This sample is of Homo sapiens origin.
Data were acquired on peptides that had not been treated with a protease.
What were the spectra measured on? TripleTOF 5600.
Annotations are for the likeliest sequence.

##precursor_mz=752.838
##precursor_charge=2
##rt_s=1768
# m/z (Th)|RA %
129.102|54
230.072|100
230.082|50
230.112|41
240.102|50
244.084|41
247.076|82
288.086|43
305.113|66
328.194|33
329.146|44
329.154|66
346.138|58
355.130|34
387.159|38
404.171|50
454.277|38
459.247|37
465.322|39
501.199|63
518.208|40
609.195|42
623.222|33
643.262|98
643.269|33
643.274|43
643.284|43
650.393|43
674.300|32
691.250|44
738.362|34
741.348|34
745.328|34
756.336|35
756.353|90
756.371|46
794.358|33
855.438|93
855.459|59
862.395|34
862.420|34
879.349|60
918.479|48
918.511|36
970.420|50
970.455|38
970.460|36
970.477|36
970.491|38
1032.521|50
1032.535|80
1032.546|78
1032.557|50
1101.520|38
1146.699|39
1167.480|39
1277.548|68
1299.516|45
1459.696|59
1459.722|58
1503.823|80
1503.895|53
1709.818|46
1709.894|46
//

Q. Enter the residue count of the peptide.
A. The peptide is 14 residues long.

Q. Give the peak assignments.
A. {"244.084": "b(2)", "288.086": "y(3)-NH3", "305.113": "y(3)", "328.194": "LVD internal", "329.146": "QEA internal", "355.130": "b(3)-NH3", "387.159": "y(4)-NH3", "404.171": "y(4)", "501.199": "b(4)", "518.208": "y(5)-NH3", "643.269": "b(6)", "738.362": "b(7)-H2O", "756.353": "b(7)", "855.438": "b(8)", "862.395": "y(8)", "970.455": "b(9)", "1101.520": "b(10)"}

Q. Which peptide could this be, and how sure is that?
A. DQQEAALVDMVNDG
Certainty: confident, 99%
Alternative assignments: nothing close